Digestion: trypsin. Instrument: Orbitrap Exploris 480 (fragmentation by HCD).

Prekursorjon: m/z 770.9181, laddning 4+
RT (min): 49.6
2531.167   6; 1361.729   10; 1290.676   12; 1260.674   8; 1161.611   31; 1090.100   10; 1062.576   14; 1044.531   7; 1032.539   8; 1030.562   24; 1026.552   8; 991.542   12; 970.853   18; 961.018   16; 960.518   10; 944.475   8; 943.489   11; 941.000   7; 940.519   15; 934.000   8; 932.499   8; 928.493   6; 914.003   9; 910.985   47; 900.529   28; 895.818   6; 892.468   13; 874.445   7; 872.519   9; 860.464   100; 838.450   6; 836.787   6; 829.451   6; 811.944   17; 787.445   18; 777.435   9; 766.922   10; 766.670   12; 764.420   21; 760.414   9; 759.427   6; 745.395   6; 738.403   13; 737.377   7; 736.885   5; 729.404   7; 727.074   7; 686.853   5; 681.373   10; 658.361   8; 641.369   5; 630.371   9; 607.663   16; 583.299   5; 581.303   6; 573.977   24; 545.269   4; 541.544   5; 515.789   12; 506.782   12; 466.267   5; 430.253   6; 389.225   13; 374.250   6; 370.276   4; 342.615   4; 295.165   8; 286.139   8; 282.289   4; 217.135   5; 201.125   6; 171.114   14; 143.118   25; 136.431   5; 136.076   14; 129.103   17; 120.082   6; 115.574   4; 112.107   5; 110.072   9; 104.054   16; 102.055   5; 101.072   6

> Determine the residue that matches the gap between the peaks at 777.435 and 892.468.
The two peaks differ by 115.033; this matches aspartate (D), residue mass 115.027.

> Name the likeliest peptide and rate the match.
AVDFGRVLTAMVTPFGKDLAVDFQQARK 99%

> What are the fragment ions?
Q immonium at 101.072 | M immonium at 104.054 | F immonium at 120.082 | y1-H2O at 129.103 | a2 at 143.118 | b2 at 171.114 | int VT at 201.125 | b3 at 286.139 | y3 at 374.250 | y6^2 at 389.225 | b10-H2O^2 at 506.782 | b10^2 at 515.789 | int PFGKD at 545.269 | y15^3 at 573.977 | b11^2 at 581.303 | y16^3 at 607.663 | y5 at 630.371 | int PFGKDL at 658.361 | b13^2 at 681.373 | y13-H2O^2 at 729.404 | y13^2 at 738.403 | b7 at 745.395 | y6-NH3 at 760.414 | precursor-NH3^4 at 766.670 | precursor-NH3^4+i at 766.922 | y6 at 777.435 | y14^2 at 811.944 | y15^2 at 860.464 | y7-H2O at 874.445 | y7 at 892.468 | y16^2 at 910.985 | y25^3 at 932.499 | b18-H2O^2 at 944.475 | y17^2 at 960.518 | y17^2+i at 961.018 | y26^3 at 970.853 | y8 at 991.542 | b10 at 1030.562 | y9 at 1062.576 | b11 at 1161.611 | b12 at 1260.674 | y11 at 1290.676 | b13 at 1361.729